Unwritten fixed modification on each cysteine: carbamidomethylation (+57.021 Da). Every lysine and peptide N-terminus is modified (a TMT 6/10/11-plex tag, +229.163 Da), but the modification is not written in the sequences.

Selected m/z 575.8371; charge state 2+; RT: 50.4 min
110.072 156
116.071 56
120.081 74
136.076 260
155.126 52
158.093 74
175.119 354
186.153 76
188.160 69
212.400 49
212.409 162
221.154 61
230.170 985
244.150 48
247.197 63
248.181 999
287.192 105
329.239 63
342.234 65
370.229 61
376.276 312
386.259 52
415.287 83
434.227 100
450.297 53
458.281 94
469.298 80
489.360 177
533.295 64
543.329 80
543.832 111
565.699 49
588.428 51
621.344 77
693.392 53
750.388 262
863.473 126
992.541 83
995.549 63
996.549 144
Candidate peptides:
* VEYELIR (confidence 99%)
Formula: C50[13C]4H88N11[15N]O15 | Calculated monoisotopic mass: 1149.6597 Da | Share of listed intensity explained: 39% | Bond coverage: 6 of 6 | Organism: Synechococcus elongatus | Order taken from the database: none
Peak annotations:
whole tag 230.170
y1 175.119
b4 750.388
imm(Y) 136.076
b5 863.473
b2 458.281
b3 621.344
y1-NH3 158.093
b1 329.239
y5 693.392

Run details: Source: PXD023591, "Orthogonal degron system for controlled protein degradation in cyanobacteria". The sample was obtained from Synechococcus elongatus PCC 7942 = FACHB-805. Sample details: strain: PCC 7942; method: TMT labelling, nanoLC-MS/MS Q Exactive HF-X, HCD DDA; mixed conditions: uninduced, 2 h induced, 4 h induced degron system (3 replicates each). The proteins underwent trypsin digestion.